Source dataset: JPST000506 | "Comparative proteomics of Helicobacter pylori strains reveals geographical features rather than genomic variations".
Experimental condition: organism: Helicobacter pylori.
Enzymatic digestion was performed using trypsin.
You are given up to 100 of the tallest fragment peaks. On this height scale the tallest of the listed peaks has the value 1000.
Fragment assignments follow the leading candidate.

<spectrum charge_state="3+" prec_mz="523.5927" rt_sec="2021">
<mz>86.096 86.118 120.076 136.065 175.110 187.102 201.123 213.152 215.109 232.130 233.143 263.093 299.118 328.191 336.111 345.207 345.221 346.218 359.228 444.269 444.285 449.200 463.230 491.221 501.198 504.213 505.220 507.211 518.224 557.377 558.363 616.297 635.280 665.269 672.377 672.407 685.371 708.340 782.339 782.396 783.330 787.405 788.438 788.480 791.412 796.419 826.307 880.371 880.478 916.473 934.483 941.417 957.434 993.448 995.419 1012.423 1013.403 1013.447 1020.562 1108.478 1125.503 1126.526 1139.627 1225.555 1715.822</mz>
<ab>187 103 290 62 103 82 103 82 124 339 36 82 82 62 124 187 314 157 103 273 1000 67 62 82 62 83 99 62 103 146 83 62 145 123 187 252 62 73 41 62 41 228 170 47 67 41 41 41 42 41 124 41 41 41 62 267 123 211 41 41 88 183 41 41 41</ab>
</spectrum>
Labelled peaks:
y3 +LGR	345.22
y4 +V	444.29
y5 +I	557.38
y6 +D	672.41
y8 +FD	934.48
b9	1012.42
b10 +I	1125.50
y2-NH3	215.11
y6-NH3^2	328.19
y8-H2O	916.47
b5-H2O	504.21
internal YGDL	449.20
immonium L/I	86.10
Peptide call: VSYGDLFDDIVLGR [strong]
Mods: none
Elemental formula: C71H109N17O23
Error: -20.3 ppm
Residues the ladder does not order: V1-L6, F7-D8, L12-R14